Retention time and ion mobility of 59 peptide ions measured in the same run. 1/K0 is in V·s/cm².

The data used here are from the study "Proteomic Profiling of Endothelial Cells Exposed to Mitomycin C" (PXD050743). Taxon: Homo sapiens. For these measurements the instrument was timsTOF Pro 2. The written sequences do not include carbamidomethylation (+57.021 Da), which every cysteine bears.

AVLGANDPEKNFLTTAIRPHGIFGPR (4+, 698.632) RT 47.0 min; 1/K0 = 0.976
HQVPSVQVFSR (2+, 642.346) RT 21.3 min; 1/K0 = 0.931
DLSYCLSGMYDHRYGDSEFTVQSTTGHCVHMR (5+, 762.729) RT 36.4 min; 1/K0 = 0.951
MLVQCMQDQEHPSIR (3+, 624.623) RT 22.6 min; 1/K0 = 0.863
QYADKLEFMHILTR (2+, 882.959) RT 43.0 min; 1/K0 = 1.098
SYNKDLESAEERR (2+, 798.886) RT 9.1 min; 1/K0 = 1.002
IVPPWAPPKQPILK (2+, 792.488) RT 40.0 min; 1/K0 = 1.069
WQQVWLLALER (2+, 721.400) RT 58.8 min; 1/K0 = 0.967
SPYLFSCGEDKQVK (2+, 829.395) RT 21.1 min; 1/K0 = 1.085
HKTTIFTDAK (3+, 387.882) RT 9.3 min; 1/K0 = 0.730
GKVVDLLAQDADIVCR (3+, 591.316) RT 41.6 min; 1/K0 = 0.815
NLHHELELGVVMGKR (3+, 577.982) RT 24.0 min; 1/K0 = 0.856
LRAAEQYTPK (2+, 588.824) RT 9.6 min; 1/K0 = 0.933
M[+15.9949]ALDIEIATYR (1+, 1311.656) RT 37.8 min; 1/K0 = 1.544
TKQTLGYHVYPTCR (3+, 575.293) RT 14.4 min; 1/K0 = 0.877
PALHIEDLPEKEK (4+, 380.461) RT 20.0 min; 1/K0 = 0.733
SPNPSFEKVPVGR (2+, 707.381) RT 18.6 min; 1/K0 = 0.975
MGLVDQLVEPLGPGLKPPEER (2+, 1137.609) RT 53.3 min; 1/K0 = 1.244
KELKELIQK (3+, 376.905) RT 11.9 min; 1/K0 = 0.686
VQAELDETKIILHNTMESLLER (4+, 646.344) RT 58.1 min; 1/K0 = 0.870
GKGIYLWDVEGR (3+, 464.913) RT 35.6 min; 1/K0 = 0.751
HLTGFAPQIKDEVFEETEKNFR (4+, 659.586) RT 41.5 min; 1/K0 = 0.908
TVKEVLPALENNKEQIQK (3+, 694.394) RT 23.0 min; 1/K0 = 0.893
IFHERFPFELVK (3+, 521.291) RT 41.5 min; 1/K0 = 0.841
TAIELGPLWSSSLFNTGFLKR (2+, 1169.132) RT 61.4 min; 1/K0 = 1.391
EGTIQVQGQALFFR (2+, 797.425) RT 45.2 min; 1/K0 = 1.026
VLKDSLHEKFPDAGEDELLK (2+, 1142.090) RT 30.1 min; 1/K0 = 1.231
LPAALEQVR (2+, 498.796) RT 36.9 min; 1/K0 = 0.853
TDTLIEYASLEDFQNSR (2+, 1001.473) RT 49.2 min; 1/K0 = 1.238
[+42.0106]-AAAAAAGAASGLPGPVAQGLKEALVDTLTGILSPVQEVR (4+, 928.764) RT 64.3 min; 1/K0 = 1.128
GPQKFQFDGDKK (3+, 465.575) RT 10.4 min; 1/K0 = 0.730
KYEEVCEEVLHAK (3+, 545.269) RT 18.1 min; 1/K0 = 0.829
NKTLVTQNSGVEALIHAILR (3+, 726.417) RT 59.0 min; 1/K0 = 0.983
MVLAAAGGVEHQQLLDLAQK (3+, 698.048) RT 41.9 min; 1/K0 = 0.955
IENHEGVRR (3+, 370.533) RT 5.4 min; 1/K0 = 0.686
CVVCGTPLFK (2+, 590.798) RT 31.5 min; 1/K0 = 0.885
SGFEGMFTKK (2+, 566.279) RT 22.6 min; 1/K0 = 0.872
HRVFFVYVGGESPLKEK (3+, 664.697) RT 31.5 min; 1/K0 = 0.938
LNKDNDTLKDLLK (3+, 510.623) RT 25.9 min; 1/K0 = 0.810
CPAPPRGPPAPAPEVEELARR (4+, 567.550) RT 26.9 min; 1/K0 = 0.872
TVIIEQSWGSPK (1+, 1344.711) RT 29.5 min; 1/K0 = 1.550
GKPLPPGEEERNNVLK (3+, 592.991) RT 12.3 min; 1/K0 = 0.823
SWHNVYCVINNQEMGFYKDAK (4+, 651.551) RT 39.2 min; 1/K0 = 0.875
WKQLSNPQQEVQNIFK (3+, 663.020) RT 41.1 min; 1/K0 = 0.831
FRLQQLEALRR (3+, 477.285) RT 29.0 min; 1/K0 = 0.750
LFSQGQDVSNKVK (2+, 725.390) RT 13.6 min; 1/K0 = 1.022
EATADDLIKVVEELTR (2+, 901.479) RT 61.9 min; 1/K0 = 1.173
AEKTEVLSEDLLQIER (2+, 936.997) RT 41.0 min; 1/K0 = 1.119
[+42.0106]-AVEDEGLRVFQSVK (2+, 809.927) RT 46.9 min; 1/K0 = 1.100
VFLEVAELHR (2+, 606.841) RT 33.6 min; 1/K0 = 0.945
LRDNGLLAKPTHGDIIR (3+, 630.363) RT 19.8 min; 1/K0 = 0.914
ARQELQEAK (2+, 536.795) RT 6.0 min; 1/K0 = 0.864
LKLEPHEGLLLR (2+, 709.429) RT 29.0 min; 1/K0 = 1.003
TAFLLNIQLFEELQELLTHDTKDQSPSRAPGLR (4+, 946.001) RT 62.8 min; 1/K0 = 0.973
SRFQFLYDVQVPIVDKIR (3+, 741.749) RT 54.1 min; 1/K0 = 0.971
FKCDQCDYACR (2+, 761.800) RT 8.9 min; 1/K0 = 0.978
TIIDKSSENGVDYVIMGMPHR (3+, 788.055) RT 39.4 min; 1/K0 = 1.015
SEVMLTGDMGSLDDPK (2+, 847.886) RT 35.6 min; 1/K0 = 1.055
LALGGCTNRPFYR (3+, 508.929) RT 23.6 min; 1/K0 = 0.778